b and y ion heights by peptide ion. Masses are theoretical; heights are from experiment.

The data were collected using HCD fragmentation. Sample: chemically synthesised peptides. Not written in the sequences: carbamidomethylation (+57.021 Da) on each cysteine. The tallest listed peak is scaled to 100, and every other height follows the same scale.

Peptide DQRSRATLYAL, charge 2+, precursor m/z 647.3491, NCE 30
203.139 2 y2
546.283 3 b9²⁺
581.802 4 b10²⁺
589.836 100 y10²⁺
894.504 1 y8

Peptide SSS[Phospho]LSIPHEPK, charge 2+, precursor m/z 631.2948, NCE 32
147.113 5 y1
175.071 6 b2
244.166 31 y2
304.164 1 y5²⁺
342.070 3 b3
360.706 1 y6²⁺
373.208 6 y3
460.764 3 y8²⁺
510.267 7 y4
542.186 3 b5
607.320 100 y5
720.404 13 y6
807.436 29 y7
920.520 16 y8
1018.424 1 b9
1087.518 2 y9

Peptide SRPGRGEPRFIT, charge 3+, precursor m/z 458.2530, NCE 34
120.066 17 y1
244.140 12 b2
277.662 12 b5²⁺
370.694 46 b7²⁺
565.309 100 y10²⁺
633.372 33 y5
819.436 4 y7

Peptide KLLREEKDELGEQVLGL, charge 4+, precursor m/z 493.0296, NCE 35
132.102 84 y1
189.123 100 y2
242.186 4 b2
302.207 7 y3
480.928 14 b12³⁺
506.793 6 b8²⁺
523.614 25 b13³⁺
571.314 8 b9²⁺
613.339 4 b16³⁺
614.339 4 y16³⁺
627.856 16 b10²⁺
640.414 3 b5
656.367 14 b11²⁺
720.888 51 b12²⁺
769.457 6 b6
784.918 76 b13²⁺
834.452 26 b14²⁺
897.552 4 b7
1012.579 4 b8
1141.621 4 b9

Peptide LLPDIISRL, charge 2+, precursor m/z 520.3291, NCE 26
227.175 9 b2
375.235 3 y3
407.245 100 y7²⁺
463.787 2 y8²⁺
488.319 6 y4
601.403 7 y5
716.430 6 y6
813.483 38 y7

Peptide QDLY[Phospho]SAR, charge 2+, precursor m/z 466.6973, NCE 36
175.119 64 y1
244.093 7 b2
246.156 17 y2
333.188 74 y3
345.155 15 y5²⁺
357.177 3 b3
576.218 100 y4
689.302 45 y5
804.329 18 y6

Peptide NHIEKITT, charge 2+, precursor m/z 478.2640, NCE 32
120.066 20 y1
221.113 41 y2
252.109 100 b2
352.713 6 y6²⁺
365.193 32 b3
418.735 13 b7²⁺
421.243 23 y7²⁺
494.236 24 b4
591.335 10 y5
622.331 12 b5
704.419 16 y6
735.415 12 b6

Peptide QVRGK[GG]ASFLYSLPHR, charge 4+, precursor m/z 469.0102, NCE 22
137.082 2 y3³⁺
175.119 5 y1
205.119 20 y3²⁺
228.134 5 b2
261.661 3 y4²⁺
305.177 6 y5²⁺
312.178 4 y2
342.201 3 b5²⁺
384.235 2 b3
386.709 8 y6²⁺
409.231 100 y3
443.251 8 y7²⁺
451.242 5 b11³⁺
494.770 3 b8²⁺
497.269 2 y12³⁺
516.785 6 y8²⁺
522.315 10 y4
549.302 14 y13³⁺
551.312 20 b9²⁺
560.301 8 y9²⁺
582.325 5 y14³⁺
595.819 6 y10²⁺
609.347 29 y5
632.844 10 b10²⁺
676.359 29 b11²⁺
772.410 12 y6
823.450 2 y13²⁺

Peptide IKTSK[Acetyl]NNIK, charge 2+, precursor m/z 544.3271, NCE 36
147.113 15 y1
242.186 21 b2
260.197 5 y2
343.234 4 b3
373.214 1 y6²⁺
374.240 10 y3
414.732 2 b7²⁺
487.785 35 y8²⁺
488.283 27 y4
658.388 10 y5
714.414 1 b6
745.420 31 y6
828.457 18 b7
846.468 100 y7
974.563 7 y8

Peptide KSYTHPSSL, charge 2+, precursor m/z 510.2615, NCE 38
110.071 96 imm H
132.102 24 y1
216.134 5 b2
219.134 41 y2
306.166 18 y3
309.156 5 b5²⁺
379.198 6 b3
401.198 10 b7²⁺
403.219 100 y4
444.714 3 b8²⁺
480.245 5 b4
540.278 14 y5
617.304 84 b5
641.325 12 y6
801.389 3 b7
804.389 15 y7
888.421 3 b8
891.421 49 y8

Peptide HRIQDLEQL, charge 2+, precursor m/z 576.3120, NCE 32
132.102 12 y1
260.160 11 y2
268.159 3 b4²⁺
294.167 15 b2
325.672 79 b5²⁺
382.214 39 b6²⁺
407.251 4 b3
446.735 55 b7²⁺
510.765 31 b8²⁺
535.310 15 b4
650.337 68 b5
763.421 43 b6
892.464 100 b7
1014.558 3 y8
1020.522 11 b8

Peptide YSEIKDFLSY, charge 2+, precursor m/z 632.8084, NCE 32
182.081 100 y1
251.103 31 b2
269.113 96 y2
380.145 22 b3
382.197 2 y3
442.213 2 b7²⁺
493.229 10 b4
542.271 2 b9²⁺
621.324 3 b5
736.351 14 b6
772.388 18 y6
883.420 27 b7
885.472 12 y7
996.504 19 b8
1014.514 11 y8
1083.536 8 b9
1101.546 13 y9